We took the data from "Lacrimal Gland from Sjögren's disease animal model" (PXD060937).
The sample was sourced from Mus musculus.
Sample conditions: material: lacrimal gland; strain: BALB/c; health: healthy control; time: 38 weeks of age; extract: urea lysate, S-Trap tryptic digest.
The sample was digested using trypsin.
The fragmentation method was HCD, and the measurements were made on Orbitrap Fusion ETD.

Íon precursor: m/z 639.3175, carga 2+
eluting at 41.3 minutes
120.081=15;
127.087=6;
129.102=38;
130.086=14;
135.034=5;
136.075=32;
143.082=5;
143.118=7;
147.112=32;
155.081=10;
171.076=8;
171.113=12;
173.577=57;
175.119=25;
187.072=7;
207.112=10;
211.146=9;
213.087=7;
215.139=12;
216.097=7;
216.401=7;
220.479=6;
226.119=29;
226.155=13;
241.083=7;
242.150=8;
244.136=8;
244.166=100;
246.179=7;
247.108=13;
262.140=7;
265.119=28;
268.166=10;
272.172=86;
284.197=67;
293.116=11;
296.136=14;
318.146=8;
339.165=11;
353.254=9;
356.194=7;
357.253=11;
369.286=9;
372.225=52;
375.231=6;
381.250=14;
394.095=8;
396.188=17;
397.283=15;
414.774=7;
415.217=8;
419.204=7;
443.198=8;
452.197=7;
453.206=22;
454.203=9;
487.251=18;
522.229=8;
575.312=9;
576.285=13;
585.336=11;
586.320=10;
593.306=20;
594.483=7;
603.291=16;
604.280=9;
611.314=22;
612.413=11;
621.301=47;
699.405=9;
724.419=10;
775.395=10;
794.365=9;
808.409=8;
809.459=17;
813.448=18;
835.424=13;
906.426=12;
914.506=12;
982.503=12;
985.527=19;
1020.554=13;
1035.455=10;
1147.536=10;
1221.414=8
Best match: EYATNLVDPQK (prob. 90%)
PTMs: none
Monoisotopic mass: 1276.6299 Da
Precursor mass error: -7.4 ppm
Matched intensity: 22%
Bonds covered: 8 of 10
Organism: Mus musculus
Interpreted peaks:
mz,ion
129.102,y1-H2O
130.086,y1-NH3
136.075,Imm-Y
147.112,y1
265.119,a2
293.116,b2
372.225,y3
487.251,y4
586.320,y5
699.405,y6
813.448,y7
906.426,b8
914.506,y8
985.527,y9